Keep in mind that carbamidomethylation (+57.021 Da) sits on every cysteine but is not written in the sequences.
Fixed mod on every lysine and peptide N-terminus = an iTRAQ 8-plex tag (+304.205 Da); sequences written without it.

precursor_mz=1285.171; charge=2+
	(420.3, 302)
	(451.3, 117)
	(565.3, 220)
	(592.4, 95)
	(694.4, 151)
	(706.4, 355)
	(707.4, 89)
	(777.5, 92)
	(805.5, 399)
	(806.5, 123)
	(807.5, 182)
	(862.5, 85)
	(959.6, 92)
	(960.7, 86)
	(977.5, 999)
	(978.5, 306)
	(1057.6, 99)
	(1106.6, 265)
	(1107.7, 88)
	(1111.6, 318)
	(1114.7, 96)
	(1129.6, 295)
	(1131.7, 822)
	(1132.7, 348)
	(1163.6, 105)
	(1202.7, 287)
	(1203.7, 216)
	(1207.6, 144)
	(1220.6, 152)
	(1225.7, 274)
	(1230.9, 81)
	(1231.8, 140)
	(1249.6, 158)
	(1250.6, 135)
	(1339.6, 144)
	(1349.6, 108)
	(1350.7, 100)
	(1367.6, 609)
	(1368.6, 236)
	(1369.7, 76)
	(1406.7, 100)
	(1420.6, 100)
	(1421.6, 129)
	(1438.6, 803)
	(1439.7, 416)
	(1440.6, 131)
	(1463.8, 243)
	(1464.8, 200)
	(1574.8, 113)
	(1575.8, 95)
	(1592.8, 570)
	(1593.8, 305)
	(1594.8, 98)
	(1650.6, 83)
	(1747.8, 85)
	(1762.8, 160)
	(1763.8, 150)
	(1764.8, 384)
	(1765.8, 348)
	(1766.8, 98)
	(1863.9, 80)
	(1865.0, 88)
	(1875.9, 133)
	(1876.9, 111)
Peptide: DATNVGDEGGFAPNILENK
Probability: 0.99
Elemental formula: C97[13C]14H177N29[15N]2O38
Calculated mass: 2568.3281 Da
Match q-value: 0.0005
Order not shown by the fragments: A2-T3, P13-I15
Fragment assignments: 420.3 b1, 451.3 y1, 565.3 y2, 592.4 b3, 694.4 y3, 706.4 b4, 707.4 b4 iso1, 777.5 a5, 805.5 b5, 806.5 b5 iso1, 807.5 y4, 862.5 b6, 959.6 b7-H2O, 977.5 b7, 978.5 b7 iso1, 1106.6 b8, 1107.7 b8 iso1, 1114.7 y7-NH3, 1131.7 y7, 1132.7 y7 iso1, 1163.6 b9, 1202.7 y8, 1203.7 y8 iso1, 1220.6 b10, 1349.6 b11-H2O or y9, 1367.6 b11, 1368.6 b11 iso1, 1406.7 y10, 1420.6 b12-H2O, 1421.6 b12-NH3, 1438.6 b12, 1439.7 b12 iso1, 1463.8 y11, 1464.8 y11 iso1, 1574.8 y12-H2O, 1592.8 y12, 1593.8 y12 iso1, 1747.8 y14-NH3, 1762.8 b15, 1763.8 b15 iso1, 1764.8 y14, 1765.8 y14 iso1, 1863.9 y15, 1865.0 y15 iso1, 1875.9 b16, 1876.9 b16 iso1

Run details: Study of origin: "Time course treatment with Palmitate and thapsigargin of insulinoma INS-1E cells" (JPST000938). Species sampled: Rattus rattus. Sample conditions: material: INS-1E insulinoma cells; strain: INS-1E. Proteins were cut into peptides with trypsin. MS instrument: LTQ Orbitrap Velos | fragmentation: CID. MS2 resolution: low (0.5 m/z tolerance).